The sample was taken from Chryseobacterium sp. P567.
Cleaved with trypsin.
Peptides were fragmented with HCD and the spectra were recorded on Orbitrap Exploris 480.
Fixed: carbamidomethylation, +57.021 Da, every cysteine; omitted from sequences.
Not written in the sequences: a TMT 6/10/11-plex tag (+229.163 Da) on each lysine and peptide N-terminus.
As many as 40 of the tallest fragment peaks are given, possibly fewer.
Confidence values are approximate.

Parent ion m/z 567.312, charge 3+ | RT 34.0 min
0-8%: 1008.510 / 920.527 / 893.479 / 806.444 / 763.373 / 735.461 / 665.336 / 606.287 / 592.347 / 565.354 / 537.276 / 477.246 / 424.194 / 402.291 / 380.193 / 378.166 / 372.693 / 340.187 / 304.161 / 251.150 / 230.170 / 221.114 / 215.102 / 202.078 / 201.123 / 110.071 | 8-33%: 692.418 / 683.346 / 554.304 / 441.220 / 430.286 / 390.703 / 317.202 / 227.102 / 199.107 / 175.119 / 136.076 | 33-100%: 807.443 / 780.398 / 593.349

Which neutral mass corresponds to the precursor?
Mass (neutral) 1698.914 Da, computed as (m/z − 1.00728) × 3.

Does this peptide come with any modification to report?
Modifications to report: none.

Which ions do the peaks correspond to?
y1+ at 175.119; y2+ at 304.161; y3+ at 441.220; y3++ at 221.114; y4+ at 554.304; y5+ at 683.346; y6+ at 780.398; y6++ at 390.703; y7+ at 893.479; y8+ at 1008.510; b1+ at 317.202; b2+ at 430.286; b3+ at 593.349; b4+ at 692.418; b5+ at 807.443; b6+ at 920.527; y3-NH3+ at 424.194; y4-NH3+ at 537.276; y5-H2O+ at 665.336; y6-NH3+ at 763.373; a2+ at 402.291; a3+ at 565.354; int. PE-CO at 199.107; int. VD at 215.102; int. PE at 227.102; int. LH at 251.150; int. LPE at 340.187; int. YVD at 378.166; int. ELH at 380.193; int. PELH at 477.246; int. PELHE at 606.287; imm(H) at 110.071; imm(Y) at 136.076; whole tag at 230.170

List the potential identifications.
SIYVDLPELHER
Confidence in the match: near certain

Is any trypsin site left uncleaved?
Zero.

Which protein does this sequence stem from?
ATP-dependent zinc metalloprotease FtsH (ftsH, A0A0N1KSL2, Chryseobacterium indologenes), residues 353 to 364 (shared; other genes: 2).